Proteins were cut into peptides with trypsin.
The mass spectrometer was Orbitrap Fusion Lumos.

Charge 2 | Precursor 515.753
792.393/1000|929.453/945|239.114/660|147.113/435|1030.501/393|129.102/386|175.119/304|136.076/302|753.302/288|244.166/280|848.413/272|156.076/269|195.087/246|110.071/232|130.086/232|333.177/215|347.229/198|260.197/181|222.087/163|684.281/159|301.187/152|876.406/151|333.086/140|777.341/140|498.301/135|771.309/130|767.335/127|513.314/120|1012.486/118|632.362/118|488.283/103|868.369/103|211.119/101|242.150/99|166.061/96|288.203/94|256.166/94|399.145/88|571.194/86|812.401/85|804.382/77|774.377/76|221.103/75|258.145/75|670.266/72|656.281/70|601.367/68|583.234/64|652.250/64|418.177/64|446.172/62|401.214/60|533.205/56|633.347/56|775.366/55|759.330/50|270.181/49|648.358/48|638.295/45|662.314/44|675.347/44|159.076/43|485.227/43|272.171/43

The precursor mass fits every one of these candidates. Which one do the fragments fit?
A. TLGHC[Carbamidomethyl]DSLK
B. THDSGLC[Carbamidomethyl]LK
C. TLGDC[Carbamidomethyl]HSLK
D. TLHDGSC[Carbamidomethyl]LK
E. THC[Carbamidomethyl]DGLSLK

Best fit: E

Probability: 99%
Labelled peaks: 110.071: H immonium; 129.102: y1-18; 130.086: y1-17; 147.113: y1; 211.119: a2; 221.103: b2-18; 239.114: b2; 258.145: internal GLS; 260.197: y2; 333.086: internal C[Carbamidomethyl]DG; 347.229: y3; 399.145: b3; 446.172: internal C[Carbamidomethyl]DGL; 571.194: b5; 632.362: y6; 656.281: a6; 684.281: b6; 753.302: b7-18; 771.309: b7; 774.377: y7-18; 775.366: y7-17; 792.393: y7; 929.453: y8; 1030.501: prec